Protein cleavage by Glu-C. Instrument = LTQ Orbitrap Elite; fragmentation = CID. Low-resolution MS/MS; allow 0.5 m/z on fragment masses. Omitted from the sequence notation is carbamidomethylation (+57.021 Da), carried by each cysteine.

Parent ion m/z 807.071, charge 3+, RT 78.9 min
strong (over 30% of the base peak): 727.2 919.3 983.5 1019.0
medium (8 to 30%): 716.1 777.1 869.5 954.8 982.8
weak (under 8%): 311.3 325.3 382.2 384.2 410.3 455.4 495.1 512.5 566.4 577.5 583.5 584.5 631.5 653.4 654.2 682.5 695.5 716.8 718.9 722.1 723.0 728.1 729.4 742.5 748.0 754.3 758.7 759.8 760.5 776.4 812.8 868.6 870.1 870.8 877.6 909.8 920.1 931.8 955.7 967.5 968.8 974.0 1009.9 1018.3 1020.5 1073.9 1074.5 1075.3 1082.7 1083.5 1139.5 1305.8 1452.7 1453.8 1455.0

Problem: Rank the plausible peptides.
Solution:
* AALQAGAVDAVPSDHWAQGGKGAIE (99%)

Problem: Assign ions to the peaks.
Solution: y14(2+) (727.2); y18(2+) (919.3); y17(2+) (869.5); y19(2+) (954.8); y22-H2O(3+) (716.1); y20(2+) (982.8); y15(2+) (776.4); y14 (1452.7); y22(2+) (1082.7); b5 (455.4); b11 (967.5); y14 M+1 (1453.8); b4 (384.2); b7 (583.5); y7 (631.5); b7-NH3 (566.4); b10 (868.6); b8 (682.5)

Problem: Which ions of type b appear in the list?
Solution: b4, b5, b7, b8, b10 and b11.